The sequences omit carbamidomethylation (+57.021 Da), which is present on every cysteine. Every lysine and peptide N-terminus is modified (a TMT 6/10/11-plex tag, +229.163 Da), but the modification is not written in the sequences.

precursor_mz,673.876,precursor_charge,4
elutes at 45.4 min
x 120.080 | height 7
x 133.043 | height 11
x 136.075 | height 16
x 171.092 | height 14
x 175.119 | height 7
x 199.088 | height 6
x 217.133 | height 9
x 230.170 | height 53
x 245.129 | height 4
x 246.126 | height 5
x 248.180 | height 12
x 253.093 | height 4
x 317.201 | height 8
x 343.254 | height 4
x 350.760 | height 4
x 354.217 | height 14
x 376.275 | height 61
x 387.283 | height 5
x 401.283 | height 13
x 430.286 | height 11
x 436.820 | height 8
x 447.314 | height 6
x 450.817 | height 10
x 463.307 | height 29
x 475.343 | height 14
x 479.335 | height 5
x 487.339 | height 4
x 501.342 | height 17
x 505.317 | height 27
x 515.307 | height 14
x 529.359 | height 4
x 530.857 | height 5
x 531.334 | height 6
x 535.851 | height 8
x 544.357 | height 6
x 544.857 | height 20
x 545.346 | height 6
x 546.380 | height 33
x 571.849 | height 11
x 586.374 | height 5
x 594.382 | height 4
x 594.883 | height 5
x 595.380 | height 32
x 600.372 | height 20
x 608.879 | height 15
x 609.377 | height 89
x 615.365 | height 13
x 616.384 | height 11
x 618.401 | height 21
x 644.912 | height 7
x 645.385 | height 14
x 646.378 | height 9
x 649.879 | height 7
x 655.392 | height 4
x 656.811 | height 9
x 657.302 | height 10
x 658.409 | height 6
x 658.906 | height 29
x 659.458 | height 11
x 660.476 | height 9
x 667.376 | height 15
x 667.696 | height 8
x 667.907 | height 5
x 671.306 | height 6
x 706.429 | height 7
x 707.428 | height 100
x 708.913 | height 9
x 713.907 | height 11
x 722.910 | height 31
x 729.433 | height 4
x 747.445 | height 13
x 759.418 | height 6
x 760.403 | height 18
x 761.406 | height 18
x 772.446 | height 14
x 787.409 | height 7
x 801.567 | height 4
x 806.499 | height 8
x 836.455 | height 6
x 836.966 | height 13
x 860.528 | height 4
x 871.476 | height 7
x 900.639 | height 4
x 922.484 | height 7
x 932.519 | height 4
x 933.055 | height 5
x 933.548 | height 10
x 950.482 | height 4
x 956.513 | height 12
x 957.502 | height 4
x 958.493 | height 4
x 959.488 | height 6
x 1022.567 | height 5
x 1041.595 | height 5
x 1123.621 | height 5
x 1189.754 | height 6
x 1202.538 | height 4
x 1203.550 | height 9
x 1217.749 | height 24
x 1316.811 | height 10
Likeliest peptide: AKEQNLSSQVECLELEK
Confidence in the match: near certain, 99%
Theoretical neutral mass: 2691.4722 Da | Explained intensity: 24% | Cleavages seen: 11 of 16 | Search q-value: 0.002 | Observed mass: 2691.475 Da
Peak annotations: 133.043 [immonium C(cam)]; 230.170 [tag ion]; 376.275 [y1]; 505.317 [y2]; 515.307 [b5 2+]; 571.849 [b6 2+]; 615.365 [b7 2+]; 618.401 [y3]; 649.879 [b8-H2O 2+]; 713.907 [b9-H2O 2+]; 722.910 [b9 2+]; 729.433 [y4-H2O]; 747.445 [y4]; 772.446 [b10 2+]; 836.966 [b11 2+]; 860.528 [y5]

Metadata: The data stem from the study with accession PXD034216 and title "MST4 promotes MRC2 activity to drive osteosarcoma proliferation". Sample from Homo sapiens. Sample conditions: strain: SaOS-2; material: osteosarcoma cells; tmt mix: MST4 overexpression and empty vector control, three replicates each. Proteolysis was carried out with trypsin. Precursors were fragmented using HCD; instrument: Orbitrap Fusion.